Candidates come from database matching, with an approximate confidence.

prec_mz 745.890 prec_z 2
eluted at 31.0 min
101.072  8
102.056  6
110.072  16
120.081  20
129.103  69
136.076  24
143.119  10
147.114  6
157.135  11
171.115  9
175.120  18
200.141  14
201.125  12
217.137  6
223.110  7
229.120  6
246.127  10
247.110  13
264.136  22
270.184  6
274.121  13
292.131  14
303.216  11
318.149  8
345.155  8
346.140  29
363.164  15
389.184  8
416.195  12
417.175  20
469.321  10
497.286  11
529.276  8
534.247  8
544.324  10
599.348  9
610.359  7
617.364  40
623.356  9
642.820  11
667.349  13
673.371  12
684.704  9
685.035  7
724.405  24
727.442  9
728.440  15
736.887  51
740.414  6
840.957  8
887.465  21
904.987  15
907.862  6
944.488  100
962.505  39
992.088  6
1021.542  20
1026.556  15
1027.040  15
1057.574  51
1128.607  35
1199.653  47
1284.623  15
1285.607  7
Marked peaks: {"y1": 175.120, "y5": 623.356, "y6": 724.405, "y7": 887.465, "y8": 944.488, "y9": 1057.574, "y10": 1128.607, "y11": 1199.653, "b2": 292.131, "b3": 363.164, "b2-H2O": 274.121, "b3-H2O": 345.155, "b3-NH3": 346.140, "b4-H2O": 416.195, "b4-NH3": 417.175, "b5-H2O": 529.276, "a1": 101.072, "a2": 264.136, "precursor-H2O++": 736.887, "internal LG-CO": 143.119, "internal LG": 171.115, "imm(Y)": 136.076}
Candidates, best first: {"QYAALGYTLYATR": "99%"}
Mods: none; Molecular formula: C69H103N17O20; Calculated mass: 1489.7565 Da; Cleavages seen: 8 of 12; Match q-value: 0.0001; Measured neutral mass: 1489.765 Da; Residues whose order the peaks leave open: Q1-Y2, L9-T12

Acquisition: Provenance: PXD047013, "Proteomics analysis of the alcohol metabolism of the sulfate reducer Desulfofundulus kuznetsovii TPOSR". Sample: Desulfofundulus sp. TPOSR. The sample: strain: TPOSR (DSM 110707); genome: GCF_011393055.1; material: cells; treatment: lactate (20 mM) as electron donor; time: mid-exponential phase. Protease: trypsin. Data were collected with HCD fragmentation on Orbitrap Exploris 480.